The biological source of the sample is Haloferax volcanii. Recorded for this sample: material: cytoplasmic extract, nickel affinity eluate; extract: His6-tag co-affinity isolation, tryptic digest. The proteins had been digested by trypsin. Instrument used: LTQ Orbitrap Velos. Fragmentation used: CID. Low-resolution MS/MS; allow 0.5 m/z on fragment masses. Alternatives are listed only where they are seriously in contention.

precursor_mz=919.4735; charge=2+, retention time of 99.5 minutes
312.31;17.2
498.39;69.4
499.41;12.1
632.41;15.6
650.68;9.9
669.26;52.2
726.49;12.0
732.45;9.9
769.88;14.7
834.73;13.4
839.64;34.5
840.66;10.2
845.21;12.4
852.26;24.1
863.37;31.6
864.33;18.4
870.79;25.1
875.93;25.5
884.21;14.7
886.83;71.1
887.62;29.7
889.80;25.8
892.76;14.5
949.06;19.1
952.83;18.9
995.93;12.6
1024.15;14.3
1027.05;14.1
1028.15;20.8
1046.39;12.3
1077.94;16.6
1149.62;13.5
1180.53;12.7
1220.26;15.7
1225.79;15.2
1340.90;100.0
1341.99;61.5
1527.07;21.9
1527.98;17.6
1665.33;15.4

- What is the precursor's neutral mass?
  The m/z less the proton mass (1.00728), all multiplied by 2, is 1836.932 Da.

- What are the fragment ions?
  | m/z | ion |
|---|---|
| 312.31 | y_2 |
| 498.39 | y_4 |
| 726.49 | y_6 |
| 839.64 | y_7 |
| 669.26 | y_11^2+ |
| 834.73 | y_14^2+ |
| 884.21 | y_15^2+ |
| 1225.79 | b_11 |
| 1340.90 | b_12 |
| 499.41 | y_4 M+1 |
| 840.66 | y_7 M+1 |
| 1341.99 | b_12 M+1 |

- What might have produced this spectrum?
  AVESDLVERLLDGEHR
Estimated probability: 99%